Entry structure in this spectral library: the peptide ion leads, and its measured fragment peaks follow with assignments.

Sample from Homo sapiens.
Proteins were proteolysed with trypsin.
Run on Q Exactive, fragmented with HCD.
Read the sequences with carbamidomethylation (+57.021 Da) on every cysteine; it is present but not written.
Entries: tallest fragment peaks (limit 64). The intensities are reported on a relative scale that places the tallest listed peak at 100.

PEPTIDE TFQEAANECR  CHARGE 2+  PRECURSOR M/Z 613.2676
86.061 2
86.097 7
101.071 37 Imm-Q
110.071 2
112.087 1 Imm-R-NH3
116.071 1
120.081 32 Imm-F
126.055 2
129.066 5
129.102 9
143.082 2 int. AA
147.113 2
155.081 2
158.093 5 y1-NH3
165.102 5
167.056 2
171.076 2
175.119 11 y1
176.107 5
177.102 5
195.076 2
203.117 2
212.102 7
213.086 4
221.128 100 a2
221.150 2
230.113 6 int. QE-CO
239.094 2
240.096 7 int. QE-H2O
241.080 7
249.122 17 b2
258.107 10 int. QE
276.132 8 int. FQ
285.008 4
287.006 3
301.061 2
311.135 2 int. QEA-H2O
312.118 11
318.121 7 y2-NH3
329.145 4 int. QEA
335.149 22 y2
355.070 5
357.067 10
359.172 2 b3-H2O
377.182 5 b3
446.181 2 y3-H2O
464.193 9 y3
471.197 2
480.203 19 y8-H2O++
561.206 5 y4-NH3
578.234 21 y4
626.248 2
632.241 2 y5-NH3
649.270 26 y5
699.373 1
703.281 2 y6-NH3
720.308 46 y6
831.335 5 y7-H2O
849.349 30 y7
959.386 4
960.379 14 y8-NH3
971.260 2
977.409 17 y8
1077.763 1
Posterior probability: 99%

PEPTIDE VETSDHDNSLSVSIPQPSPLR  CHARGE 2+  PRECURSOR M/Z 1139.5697
168.065 5
175.119 6 y1
186.076 4
201.123 2 a2
204.086 11
226.118 2 int. PQ
229.117 2 b2
253.092 7 int. DH
274.090 4
366.139 6
368.228 6 y3-NH3
385.255 3 y3
455.152 2 int. SDHD
472.291 2 y4
552.314 7 y5-NH3
556.200 5
569.197 2
569.340 22 y5
641.286 10 a6
669.282 7 b6
777.426 8 y7-NH3
784.308 12 b7
794.451 100 y7
853.339 2
870.355 2 a8
873.959 5 y16++
898.352 7 b8
907.531 12 y8
957.388 2 a9
967.365 7 b9-H2O
985.374 7 b9
986.396 2
994.565 36 y9
1025.504 4 y19++
1070.478 2 a10
1080.453 9 b10-H2O
1093.630 14 y10
1098.462 5 b10
1130.551 2 p-H2O++
1131.076 5
1131.556 4
1150.483 4
1167.474 9
1168.494 2
1180.666 34 y11
1185.504 4 b11
1249.540 2
1266.565 6 b12-H2O
1284.578 2 b12
1293.750 13 y12
1294.784 7
1295.750 2
1353.590 6 b13-H2O
1371.609 2 b13
1372.627 2
1380.782 14 y13
1466.669 5 b14-H2O
1477.794 4 y14-NH3
1484.685 5 b14
1494.825 17 y14
1496.840 4
1591.848 2 y15-H2O
1609.862 20 y15
1746.893 6 y16
Posterior probability: 99%